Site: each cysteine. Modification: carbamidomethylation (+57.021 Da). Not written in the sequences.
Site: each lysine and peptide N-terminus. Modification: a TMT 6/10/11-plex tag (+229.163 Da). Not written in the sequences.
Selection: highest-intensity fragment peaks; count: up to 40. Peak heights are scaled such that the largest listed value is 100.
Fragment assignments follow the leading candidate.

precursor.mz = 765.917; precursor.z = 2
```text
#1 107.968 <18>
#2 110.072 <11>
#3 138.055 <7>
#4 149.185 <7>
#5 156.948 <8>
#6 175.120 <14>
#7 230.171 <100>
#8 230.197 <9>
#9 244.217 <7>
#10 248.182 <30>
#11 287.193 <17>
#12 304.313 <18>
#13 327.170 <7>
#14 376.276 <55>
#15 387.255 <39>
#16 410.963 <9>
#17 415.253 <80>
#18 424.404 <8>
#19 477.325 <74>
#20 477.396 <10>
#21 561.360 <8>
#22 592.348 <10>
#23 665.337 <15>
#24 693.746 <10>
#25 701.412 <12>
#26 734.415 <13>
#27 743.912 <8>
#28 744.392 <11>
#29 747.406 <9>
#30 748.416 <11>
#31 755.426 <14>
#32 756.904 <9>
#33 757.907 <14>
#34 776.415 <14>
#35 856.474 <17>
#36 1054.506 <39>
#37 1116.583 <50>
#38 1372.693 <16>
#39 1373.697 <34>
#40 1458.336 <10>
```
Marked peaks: 376.276 [y1], 477.325 [y2], 592.348 [y3], 755.426 [y4], 856.474 [y5], 1116.583 [y7], 287.193 [b1], 415.253 [b2], 776.415 [b5], 1054.506 [b7], 387.255 [a2], 756.904 [parent-18^2], 230.171 [cleaved tag]
Best candidate: GQPYTYDTK
Reliability: 0.99
Elemental formula: C64[13C]8H109N13[15N]2O21; Theoretical neutral mass: 1529.8132 Da; Share of listed intensity explained: 61%; Backbone bonds with an ion: 7 of 8; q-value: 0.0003; Source protein: RPA-related protein RADX (Radx, B2GV47); Neutral mass: 1529.819 Da; Residues the ladder does not order: P3-Y4

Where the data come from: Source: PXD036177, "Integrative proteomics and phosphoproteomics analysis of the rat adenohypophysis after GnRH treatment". Source organism: Rattus norvegicus. Proteolysis was carried out with trypsin. MS/MS on Q Exactive HF, fragmentation by HCD.